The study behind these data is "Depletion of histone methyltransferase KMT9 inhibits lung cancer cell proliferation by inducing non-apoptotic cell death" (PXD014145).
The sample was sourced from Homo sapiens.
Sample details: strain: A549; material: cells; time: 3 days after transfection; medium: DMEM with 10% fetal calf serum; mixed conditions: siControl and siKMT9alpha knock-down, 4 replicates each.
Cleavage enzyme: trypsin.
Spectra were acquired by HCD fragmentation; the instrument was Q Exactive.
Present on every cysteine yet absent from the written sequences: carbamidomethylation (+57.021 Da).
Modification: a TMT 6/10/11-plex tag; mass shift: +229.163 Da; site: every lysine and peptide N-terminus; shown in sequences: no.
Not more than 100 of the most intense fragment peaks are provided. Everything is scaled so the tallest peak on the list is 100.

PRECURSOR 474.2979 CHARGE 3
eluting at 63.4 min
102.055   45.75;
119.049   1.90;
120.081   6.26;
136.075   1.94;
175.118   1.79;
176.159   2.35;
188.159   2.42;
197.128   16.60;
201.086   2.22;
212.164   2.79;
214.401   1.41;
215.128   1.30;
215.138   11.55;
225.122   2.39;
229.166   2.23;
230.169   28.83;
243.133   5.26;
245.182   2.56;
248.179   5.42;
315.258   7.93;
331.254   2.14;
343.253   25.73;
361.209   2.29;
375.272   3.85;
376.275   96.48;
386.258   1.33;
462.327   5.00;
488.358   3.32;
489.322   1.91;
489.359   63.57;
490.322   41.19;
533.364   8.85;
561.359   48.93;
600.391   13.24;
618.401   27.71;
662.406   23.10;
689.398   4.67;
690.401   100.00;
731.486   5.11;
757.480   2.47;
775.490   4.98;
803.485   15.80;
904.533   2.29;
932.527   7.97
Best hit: LFAELEIK [almost certain, 99%]
PTMs: only the fixed ones
Theoretical neutral mass: 1419.8743 Da
Error: -1.7 ppm
Bonds covered: 7 of 7
Source protein: DnaJ homolog subfamily C member 8 (DNAJC8, O75937)
Organism: Homo sapiens
Measured neutral mass: 1419.872 Da
Order not shown by the fragments: none
Annotation:
102.06: E immonium
120.08: F immonium
201.09: AE internal
215.14: EL-CO internal
225.12: EL-H2O internal
230.17: whole tag
243.13: EL internal
245.18: y2++
315.26: a1
343.25: b1
376.28: y1
462.33: a2
489.36: y2
490.32: b2
533.36: a3
561.36: b3
600.39: y3-H2O
618.40: y3
662.41: a4
690.40: b4
731.49: y4
775.49: a5
803.49: b5
904.53: a6
932.53: b6